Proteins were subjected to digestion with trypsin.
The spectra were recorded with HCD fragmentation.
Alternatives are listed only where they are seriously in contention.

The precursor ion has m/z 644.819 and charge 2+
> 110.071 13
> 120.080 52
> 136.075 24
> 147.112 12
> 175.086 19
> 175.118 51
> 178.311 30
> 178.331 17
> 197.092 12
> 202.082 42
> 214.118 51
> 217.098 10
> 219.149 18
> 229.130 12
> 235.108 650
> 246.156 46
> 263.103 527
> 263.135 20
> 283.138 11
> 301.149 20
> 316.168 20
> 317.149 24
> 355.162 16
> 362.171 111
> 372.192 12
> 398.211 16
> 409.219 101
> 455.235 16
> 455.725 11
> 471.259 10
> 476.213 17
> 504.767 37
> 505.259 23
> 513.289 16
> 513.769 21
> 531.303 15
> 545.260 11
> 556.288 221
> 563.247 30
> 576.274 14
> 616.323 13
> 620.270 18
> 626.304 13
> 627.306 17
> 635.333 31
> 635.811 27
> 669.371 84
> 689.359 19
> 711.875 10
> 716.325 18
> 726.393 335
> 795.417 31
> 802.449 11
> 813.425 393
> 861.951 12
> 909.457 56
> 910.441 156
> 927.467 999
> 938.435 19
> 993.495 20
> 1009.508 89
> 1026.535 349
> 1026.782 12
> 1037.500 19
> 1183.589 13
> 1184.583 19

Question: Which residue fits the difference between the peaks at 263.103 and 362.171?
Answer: The distance between the peaks is 99.068, which fits the residue mass of valine (V), 99.068.

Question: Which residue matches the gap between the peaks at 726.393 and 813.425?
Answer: That is a gap of 87.032, so it matches serine (S) (residue mass 87.032).

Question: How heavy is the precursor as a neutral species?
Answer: By the relation M = (m/z − 1.00728) × 2, M is 1287.623 Da.

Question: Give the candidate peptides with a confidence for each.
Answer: DFVNSGLFYAR - 0.99

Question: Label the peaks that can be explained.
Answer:
y1 175.118
y2 246.156
y3 409.219
y4 556.288
y5 669.371
y6 726.393
y7 813.425
y8 927.467
y9 1026.535
y9++ 513.769
b2 263.103
b3 362.171
b4 476.213
b5 563.247
b6 620.270
y2-NH3 229.130
y7-H2O 795.417
y7-H2O++ 398.211
y8-H2O 909.457
y8-NH3 910.441
y8-H2O++ 455.235
y8-NH3++ 455.725
y9-NH3 1009.508
y9-H2O++ 504.767
y9-NH3++ 505.259
b7-NH3 716.325
a2 235.108
parent-H2O++ 635.811
internal-NS 202.082
internal-VN 214.118
internal-VNS-H2O 283.138
internal-VNS 301.149
immonium F 120.080
immonium Y 136.075